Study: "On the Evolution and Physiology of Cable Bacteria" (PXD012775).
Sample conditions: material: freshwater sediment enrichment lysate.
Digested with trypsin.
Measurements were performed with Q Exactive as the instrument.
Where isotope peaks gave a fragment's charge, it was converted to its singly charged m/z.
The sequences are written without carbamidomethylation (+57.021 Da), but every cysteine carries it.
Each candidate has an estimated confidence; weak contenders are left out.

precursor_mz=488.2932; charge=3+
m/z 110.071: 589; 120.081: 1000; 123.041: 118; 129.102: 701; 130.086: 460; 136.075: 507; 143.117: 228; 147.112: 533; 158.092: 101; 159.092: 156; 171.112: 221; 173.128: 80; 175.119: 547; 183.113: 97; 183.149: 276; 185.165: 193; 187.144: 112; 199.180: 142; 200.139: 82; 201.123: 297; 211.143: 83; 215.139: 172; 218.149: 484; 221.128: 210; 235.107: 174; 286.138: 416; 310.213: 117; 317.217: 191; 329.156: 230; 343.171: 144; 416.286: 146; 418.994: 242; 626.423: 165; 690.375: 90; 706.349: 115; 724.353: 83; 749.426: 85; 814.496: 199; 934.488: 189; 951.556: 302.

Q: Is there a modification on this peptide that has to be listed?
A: The answer is no.

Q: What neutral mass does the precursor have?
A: Using (m/z − 1.00728) × 3, the mass is 1461.858 Da.

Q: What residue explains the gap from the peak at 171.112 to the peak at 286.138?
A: Gap: 115.026 | Match: aspartate (D) | Residue mass: 115.027

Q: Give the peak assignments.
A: 147.112 is y1 +K, 218.149 is y2 +A, 317.217 is y3 +V, 416.286 is y4 +V, 626.423 is y6 +PI, 814.496 is y8 +ST, 951.556 is y9 +H, 171.112 is b2 +LG, 286.138 is b3 +D, 934.488 is b9, 129.102 is y1-H2O, 130.086 is y1-NH3, 200.139 is y2-H2O, 201.123 is y2-NH3, 143.117 is a2, 183.149 is int(PI-CO), 211.143 is int(PI), 310.213 is int(PIV), 110.071 is H immonium

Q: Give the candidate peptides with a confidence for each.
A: LGDIIHSTPIVVAK
Probability: 99%
Next best: n/a